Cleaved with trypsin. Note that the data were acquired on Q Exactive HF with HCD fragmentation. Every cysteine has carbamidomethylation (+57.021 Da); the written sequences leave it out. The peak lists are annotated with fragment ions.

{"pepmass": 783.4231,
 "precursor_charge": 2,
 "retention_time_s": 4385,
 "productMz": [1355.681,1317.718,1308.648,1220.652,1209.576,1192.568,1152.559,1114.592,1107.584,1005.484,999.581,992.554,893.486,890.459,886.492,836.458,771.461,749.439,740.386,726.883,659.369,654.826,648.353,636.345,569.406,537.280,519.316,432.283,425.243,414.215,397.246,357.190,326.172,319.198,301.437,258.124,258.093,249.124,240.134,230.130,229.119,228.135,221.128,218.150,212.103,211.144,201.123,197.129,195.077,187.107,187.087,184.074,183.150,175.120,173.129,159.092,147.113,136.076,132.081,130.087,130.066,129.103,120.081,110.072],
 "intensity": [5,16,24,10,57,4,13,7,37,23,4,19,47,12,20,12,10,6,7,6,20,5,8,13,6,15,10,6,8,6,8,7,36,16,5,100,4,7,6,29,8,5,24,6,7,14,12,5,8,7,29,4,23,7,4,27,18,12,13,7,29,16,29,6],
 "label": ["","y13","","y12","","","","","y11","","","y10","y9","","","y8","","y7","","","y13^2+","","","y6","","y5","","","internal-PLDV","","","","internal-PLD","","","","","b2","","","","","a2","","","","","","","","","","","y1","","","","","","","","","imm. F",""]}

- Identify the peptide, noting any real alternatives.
  TFPLDVGSIVGFTGR [99%]
Likely also present: AWVGFDNQESITAK (2+, m/z 783.38): y1 147.113, y2 218.150, b2 258.124, y3 319.198, b3 357.190, b4 414.215, y4 432.283, y5 519.316, y6 648.353, y8 890.459, y9 1005.484, y10 1152.559, y11 1209.576, y12 1308.648